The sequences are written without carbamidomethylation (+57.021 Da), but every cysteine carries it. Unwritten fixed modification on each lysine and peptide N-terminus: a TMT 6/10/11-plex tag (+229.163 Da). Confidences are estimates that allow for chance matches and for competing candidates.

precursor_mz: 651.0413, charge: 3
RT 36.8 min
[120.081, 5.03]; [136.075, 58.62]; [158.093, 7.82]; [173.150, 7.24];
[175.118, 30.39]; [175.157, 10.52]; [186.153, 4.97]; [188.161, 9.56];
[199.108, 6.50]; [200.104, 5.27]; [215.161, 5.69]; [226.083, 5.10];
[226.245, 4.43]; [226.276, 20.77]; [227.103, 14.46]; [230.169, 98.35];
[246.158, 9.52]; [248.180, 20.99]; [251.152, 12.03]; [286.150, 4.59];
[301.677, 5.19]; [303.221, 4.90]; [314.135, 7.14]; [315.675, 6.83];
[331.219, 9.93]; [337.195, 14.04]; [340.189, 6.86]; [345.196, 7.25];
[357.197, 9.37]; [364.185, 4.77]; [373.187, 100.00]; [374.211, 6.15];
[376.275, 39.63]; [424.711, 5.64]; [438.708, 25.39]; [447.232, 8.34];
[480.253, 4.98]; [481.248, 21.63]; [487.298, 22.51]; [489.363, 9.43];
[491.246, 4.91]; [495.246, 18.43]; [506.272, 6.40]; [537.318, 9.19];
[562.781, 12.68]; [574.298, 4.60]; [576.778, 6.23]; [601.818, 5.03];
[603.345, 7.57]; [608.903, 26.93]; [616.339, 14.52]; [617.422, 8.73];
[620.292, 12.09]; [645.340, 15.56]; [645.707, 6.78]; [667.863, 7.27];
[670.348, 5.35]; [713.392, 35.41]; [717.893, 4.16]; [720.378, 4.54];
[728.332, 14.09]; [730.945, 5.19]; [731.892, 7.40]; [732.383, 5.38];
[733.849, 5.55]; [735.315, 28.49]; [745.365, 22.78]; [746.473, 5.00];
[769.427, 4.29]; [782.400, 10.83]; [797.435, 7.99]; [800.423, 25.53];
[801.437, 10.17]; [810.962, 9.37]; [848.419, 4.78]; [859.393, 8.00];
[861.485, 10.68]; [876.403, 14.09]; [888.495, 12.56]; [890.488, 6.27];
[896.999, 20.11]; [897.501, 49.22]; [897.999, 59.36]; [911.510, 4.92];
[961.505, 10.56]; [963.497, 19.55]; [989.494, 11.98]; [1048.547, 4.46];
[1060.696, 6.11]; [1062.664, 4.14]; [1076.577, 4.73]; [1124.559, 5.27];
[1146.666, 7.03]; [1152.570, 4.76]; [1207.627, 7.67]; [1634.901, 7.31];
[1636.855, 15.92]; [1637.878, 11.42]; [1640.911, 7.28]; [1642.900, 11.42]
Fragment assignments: 376.275 is y1, 489.363 is y2, 617.422 is y3, 746.473 is y4, 608.903 is y6^2+, 730.945 is y8^2+, 810.962 is y9^2+, 331.219 is b1, 491.246 is b2, 620.292 is b3, 735.315 is b4, 848.419 is b5, 603.345 is b6^2+, 667.863 is b7^2+, 731.892 is b8^2+, 303.221 is a1, 230.169 is tag ion
Hits:
1. TCEDLKEQLK | good
Error: -2.2 ppm
Matched intensity: 21%
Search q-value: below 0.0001
Species: Homo sapiens
Neutral mass: 1950.102 Da
Order not fixed by the main ion series: none

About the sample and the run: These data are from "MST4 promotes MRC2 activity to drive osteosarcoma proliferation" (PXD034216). The biological material was derived from Homo sapiens. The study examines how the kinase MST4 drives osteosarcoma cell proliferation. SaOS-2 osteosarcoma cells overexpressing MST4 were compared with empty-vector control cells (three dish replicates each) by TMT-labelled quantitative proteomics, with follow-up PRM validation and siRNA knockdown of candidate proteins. Recorded for this sample: strain: SaOS-2; material: osteosarcoma cells; tmt mix: MST4 overexpression and empty vector control, three replicates each. The peptides come from proteins digested with trypsin. Instrument = Orbitrap Fusion; fragmentation = HCD.